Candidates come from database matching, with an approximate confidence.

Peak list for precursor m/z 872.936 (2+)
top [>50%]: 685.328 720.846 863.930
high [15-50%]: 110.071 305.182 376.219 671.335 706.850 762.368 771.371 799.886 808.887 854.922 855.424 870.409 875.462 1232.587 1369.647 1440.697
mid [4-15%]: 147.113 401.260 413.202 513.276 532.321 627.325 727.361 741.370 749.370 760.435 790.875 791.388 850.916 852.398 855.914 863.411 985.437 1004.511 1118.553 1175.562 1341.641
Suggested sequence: YLVRVEDENGGHATGK (confidence 99%)
Modified residues: none
Chemical formula: C74H117N23O26
Calculated monoisotopic mass: 1743.8540 Da
Matched intensity: 79%
Backbone bonds with an ion: 13 of 15
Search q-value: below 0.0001
Protein: Alpha-2-macroglobulin domain protein (Celly_1124, F0RFK4)
Position in protein: 937-952
Observed mass: 1743.857 Da
Stretches of unproven order: L2-V3, V5-E6
Assignments: precursor-H2O^2 = 863.930, b(12)^2 = 685.328, b(13)^2 = 720.846, b(7) = 875.462, b(14)^2 = 771.371, b(11) = 1232.587, b(3) = 376.219, y(3) = 305.182, b(15)^2 = 799.886, y(9) = 870.409, b(12) = 1369.647, imm. H = 110.071, b(14)-H2O^2 = 762.368, b(13) = 1440.697, b(8) = 1004.511, b(9) = 1118.553, y(15)^2 = 791.388, b(6) = 760.435, y(5) = 513.276, y(7) = 627.325, y(8) = 741.370, y(10) = 985.437, b(15)-H2O^2 = 790.875, y(9)-H2O = 852.398, b(4) = 532.321, b(10) = 1175.562, y(1) = 147.113

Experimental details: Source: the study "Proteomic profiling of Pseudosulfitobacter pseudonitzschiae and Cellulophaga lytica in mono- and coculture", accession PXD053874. Species in the dataset: Cellulophaga lytica and Pseudosulfitobacter pseudonitzschiae. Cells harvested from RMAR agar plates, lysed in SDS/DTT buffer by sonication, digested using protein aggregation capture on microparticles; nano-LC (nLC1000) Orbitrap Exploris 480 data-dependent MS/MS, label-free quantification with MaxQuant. The sample: material: cells from agar colonies; medium: RMAR agar (1.2% agar). Peptides were produced with trypsin as the protease. Run on Orbitrap Exploris 480, fragmented with HCD.